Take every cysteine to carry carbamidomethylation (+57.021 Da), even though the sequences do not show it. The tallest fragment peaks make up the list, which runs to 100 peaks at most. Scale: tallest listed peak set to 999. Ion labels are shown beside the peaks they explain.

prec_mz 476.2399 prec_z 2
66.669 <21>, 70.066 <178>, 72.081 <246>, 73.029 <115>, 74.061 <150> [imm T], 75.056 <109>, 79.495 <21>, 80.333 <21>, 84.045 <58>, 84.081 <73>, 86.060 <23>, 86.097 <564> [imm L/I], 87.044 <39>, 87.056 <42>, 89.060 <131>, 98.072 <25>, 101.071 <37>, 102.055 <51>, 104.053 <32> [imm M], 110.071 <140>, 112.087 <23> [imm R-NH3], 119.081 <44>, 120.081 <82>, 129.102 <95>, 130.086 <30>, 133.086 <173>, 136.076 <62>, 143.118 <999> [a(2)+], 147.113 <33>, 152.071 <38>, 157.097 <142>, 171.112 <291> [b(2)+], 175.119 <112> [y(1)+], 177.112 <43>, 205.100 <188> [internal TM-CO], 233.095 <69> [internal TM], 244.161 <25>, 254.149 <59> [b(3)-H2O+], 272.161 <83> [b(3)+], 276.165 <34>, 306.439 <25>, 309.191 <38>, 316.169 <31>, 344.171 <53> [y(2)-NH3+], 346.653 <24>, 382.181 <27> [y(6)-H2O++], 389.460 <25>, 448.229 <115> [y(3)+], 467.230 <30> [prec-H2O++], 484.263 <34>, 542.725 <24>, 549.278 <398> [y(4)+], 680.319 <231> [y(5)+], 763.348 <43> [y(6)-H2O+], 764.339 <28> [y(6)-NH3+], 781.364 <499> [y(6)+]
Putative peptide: GITMTSWR
Probability: 0.99
Error: +0.9 ppm
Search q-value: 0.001
Protein match: 4Fe-4S binding domain protein (HMP0721_1831, E6MIJ6)
Protein positions: 225-232
Protein's organism: Pseudoramibacter alactolyticus
Neutral mass: 950.465 Da
Order taken from the database: G1-I2, S6-W7

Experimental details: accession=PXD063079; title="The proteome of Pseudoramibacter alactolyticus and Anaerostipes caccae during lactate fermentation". The study's record names Anaerostipes caccae and Pseudoramibacter alactolyticus. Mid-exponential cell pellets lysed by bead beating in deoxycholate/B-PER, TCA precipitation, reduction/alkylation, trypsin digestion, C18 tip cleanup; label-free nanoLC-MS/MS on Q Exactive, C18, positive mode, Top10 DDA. Recorded for this sample: material: cells; time: mid-exponential phase. Digestion was done with trypsin. For these measurements the instrument was Q Exactive and fragmentation was done by HCD.